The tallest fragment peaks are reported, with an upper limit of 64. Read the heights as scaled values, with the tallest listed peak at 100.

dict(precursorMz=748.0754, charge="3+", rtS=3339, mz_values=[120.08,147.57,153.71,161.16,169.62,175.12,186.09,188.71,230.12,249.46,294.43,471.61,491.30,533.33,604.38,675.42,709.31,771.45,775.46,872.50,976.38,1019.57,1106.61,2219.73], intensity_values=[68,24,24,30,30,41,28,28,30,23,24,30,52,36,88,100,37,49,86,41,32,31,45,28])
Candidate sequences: {"(+304.21)-WLATQTMSFTGQLGAGIR": "90%"}
PTMs: a TMTpro tag on the N-terminus; Calculated monoisotopic mass: 2241.1901 Da; Share of listed intensity explained: 57%; Backbone bonds with an ion: 8 of 17; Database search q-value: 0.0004; Organism: Mus musculus; Observed mass: 2241.204 Da; Order not fixed by the main ion series: T4-M7, G11-I17
Peak labels:
y1	175.12
y8	771.45
y9	872.50
y10	1019.57
y11	1106.61
b1	491.30
b2	604.38
b3	675.42
internal GQ	186.09
internal TQ	230.12
imm F	120.08

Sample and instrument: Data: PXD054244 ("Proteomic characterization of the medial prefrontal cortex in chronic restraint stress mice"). Sample species: Mus musculus. The sample: material: medial prefrontal cortex. Peptides were produced with trypsin as the protease. Analysis was carried out on Orbitrap Fusion Lumos.